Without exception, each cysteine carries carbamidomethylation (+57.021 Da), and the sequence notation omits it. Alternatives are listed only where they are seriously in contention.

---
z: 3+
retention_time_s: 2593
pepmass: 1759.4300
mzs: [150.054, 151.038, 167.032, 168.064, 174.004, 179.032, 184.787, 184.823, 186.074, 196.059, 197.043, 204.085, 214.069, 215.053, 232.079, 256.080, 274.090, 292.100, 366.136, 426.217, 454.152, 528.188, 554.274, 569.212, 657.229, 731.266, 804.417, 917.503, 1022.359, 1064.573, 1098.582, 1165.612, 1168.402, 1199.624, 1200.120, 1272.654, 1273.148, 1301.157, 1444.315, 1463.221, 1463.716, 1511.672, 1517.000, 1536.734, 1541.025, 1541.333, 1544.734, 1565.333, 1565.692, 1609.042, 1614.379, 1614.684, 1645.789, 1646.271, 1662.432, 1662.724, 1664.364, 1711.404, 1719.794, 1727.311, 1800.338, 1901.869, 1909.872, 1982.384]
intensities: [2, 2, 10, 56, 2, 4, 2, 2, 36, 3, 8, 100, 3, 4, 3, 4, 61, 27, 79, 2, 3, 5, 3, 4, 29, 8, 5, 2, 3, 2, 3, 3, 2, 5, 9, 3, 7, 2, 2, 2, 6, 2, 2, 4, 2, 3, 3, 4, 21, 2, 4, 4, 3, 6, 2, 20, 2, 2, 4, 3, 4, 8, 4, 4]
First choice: LGSFEGLVN(HexNAc6Hex7Fuc1NeuAc2)LTFIHLQHNR
Assignment confidence: highly likely, 90%
Next best: none
Elemental formula: C218H347N37O112; Monoisotopic mass: 5275.2595 Da; Mass error: +1.6 ppm; Matched intensity: 71%
Peak annotations: {"168.06": "ox HexNAc-2H2O", "186.07": "ox HexNAc-H2O", "204.09": "ox HexNAc", "274.09": "ox NeuAc-H2O", "292.10": "ox NeuAc", "366.14": "ox HexHexNAc", "426.22": "y3", "528.19": "ox Hex2HexNAc", "554.27": "y4", "657.23": "ox HexHexNAcNeuAc", "804.42": "y6", "917.50": "y7", "1064.57": "y8", "1165.61": "y9", "1199.62": "Y1++", "1200.12": "Y1++ isotope", "1272.65": "Y1+Fuc++", "1273.15": "Y1+Fuc++ isotope", "1301.16": "Y2++", "1463.22": "Y4++", "1463.72": "Y4++ isotope"}

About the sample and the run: Digested with trypsin. Which fragmentation method? HCD.